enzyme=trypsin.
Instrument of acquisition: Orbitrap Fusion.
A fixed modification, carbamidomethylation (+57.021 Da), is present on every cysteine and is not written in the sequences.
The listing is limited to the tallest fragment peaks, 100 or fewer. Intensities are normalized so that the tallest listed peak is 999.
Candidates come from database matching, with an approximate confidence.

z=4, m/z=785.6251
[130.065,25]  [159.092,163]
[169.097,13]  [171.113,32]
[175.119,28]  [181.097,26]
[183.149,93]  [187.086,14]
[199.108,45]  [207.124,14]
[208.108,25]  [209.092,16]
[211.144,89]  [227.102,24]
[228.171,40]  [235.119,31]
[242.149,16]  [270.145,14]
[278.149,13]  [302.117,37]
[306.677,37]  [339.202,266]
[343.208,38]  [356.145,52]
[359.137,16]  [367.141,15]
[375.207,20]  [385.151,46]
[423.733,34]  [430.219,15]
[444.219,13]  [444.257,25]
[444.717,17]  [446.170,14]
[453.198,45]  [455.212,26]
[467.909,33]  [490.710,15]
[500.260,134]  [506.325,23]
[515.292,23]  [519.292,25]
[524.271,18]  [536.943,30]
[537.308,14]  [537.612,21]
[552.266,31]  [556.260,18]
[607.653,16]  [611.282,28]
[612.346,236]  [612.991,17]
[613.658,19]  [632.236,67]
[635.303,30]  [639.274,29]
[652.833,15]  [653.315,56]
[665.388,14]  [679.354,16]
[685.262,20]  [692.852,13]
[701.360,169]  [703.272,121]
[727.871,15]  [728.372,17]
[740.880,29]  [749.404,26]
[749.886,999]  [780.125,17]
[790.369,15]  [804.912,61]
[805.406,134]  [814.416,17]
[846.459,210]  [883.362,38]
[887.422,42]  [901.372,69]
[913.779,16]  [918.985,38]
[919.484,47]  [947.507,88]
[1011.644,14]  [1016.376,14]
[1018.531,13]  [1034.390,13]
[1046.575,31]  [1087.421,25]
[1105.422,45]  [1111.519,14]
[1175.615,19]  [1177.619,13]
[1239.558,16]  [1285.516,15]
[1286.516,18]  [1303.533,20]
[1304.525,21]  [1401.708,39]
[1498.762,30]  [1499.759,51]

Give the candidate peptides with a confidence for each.
ESWPGM[Oxidation]GSGEAPTPLQPPEEVTPHPATPAR
Posterior probability: 98%
Could also be: -

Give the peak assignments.
y1 = 175.119 | y3 = 343.208 | y4 = 444.257 | y5 = 515.292 | y6 = 612.346 | y6++ = 306.677 | y7 = 749.404 | y7++ = 375.207 | y8 = 846.459 | y8++ = 423.733 | y9 = 947.507 | y10 = 1046.575 | y11 = 1175.615 | y12++ = 652.833 | y13 = 1401.708 | y13++ = 701.360 | y13+++ = 467.909 | y14 = 1498.762 | y14++ = 749.886 | y14+++ = 500.260 | y17++ = 918.985 | y17+++ = 612.991 | b10 = 1034.390 | b11 = 1105.422 | b13 = 1303.533 | y13-NH3++ = 692.852 | y14-H2O++ = 740.880 | y15-H2O++ = 804.912 | y15-NH3++ = 805.406 | b3-H2O = 385.151 | b10-H2O = 1016.376 | b11-H2O = 1087.421 | b13-H2O = 1285.516 | internal AP = 169.097 | internal PT-CO = 171.113 | internal PT-H2O = 181.097 | internal PL-CO = 183.149 | internal PT = 199.108 | internal PH-CO = 207.124 | internal PE-H2O = 209.092 | internal PL = 211.144 | internal PE = 227.102 | internal PH = 235.119 | internal LQ = 242.149 | internal APT = 270.145 | internal PGM[Oxidation] = 302.117 | internal PLQ = 339.202 | internal PEE = 356.145 | internal PGM[Oxidation]G = 359.137 | internal PGM[Oxidation]GS = 446.170 | internal PPEE = 453.198 | internal PEEV = 455.212 | internal PPEEV = 552.266 | internal PEEVT = 556.260 | internal PPEEVT = 653.315 | immonium W = 159.092 | y17++ 13C = 919.484 | b13-H2O 13C = 1286.516 | b13 13C = 1304.525 | y14 13C = 1499.759

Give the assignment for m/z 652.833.
m/z 652.833 is identified as y12++, representing the last 12 residues (EEVTPHPATPAR), charge 2+.

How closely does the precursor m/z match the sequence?
The error is -0.1 ppm, given a calculated m/z of 785.6252.

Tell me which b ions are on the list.
b10, b11 and b13.